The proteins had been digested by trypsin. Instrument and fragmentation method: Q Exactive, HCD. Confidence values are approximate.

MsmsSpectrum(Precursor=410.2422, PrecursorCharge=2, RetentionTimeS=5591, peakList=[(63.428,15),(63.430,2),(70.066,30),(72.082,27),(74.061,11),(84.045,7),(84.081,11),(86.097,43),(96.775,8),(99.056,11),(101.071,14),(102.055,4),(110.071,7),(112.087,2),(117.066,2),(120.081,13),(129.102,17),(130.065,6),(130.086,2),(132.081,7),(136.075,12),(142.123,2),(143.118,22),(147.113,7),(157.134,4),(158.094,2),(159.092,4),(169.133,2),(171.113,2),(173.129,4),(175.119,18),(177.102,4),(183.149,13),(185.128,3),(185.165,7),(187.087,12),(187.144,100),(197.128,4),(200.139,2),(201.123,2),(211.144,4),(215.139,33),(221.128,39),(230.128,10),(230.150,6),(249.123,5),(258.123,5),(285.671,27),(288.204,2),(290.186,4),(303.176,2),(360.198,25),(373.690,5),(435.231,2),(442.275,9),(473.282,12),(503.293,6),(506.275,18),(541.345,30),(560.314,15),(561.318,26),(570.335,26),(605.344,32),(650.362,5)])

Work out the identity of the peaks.
* 72.082 = imm(V)
* 74.061 = a(1)
* 86.097 = imm(L/I)
* 112.087 = imm(R-NH3)
* 158.094 = y(1)-NH3
* 175.119 = y(1)
* 187.144 = a(2)
* 197.128 = b(2)-H2O
* 215.139 = b(2)
* 288.204 = y(2)
* 303.176 = y(5)++
* 442.275 = y(4)-CH4SO
* 506.275 = y(4)
* 541.345 = y(5)-CH4SO
* 605.344 = y(5)

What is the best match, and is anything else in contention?
TLVAM(+15.99)LR
Estimated probability: 98%

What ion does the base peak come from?
m/z 187.144: a(2), the first 2 residues (TL), charge 1+, minus CO.

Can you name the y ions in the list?
y1, y2, y4 and y5.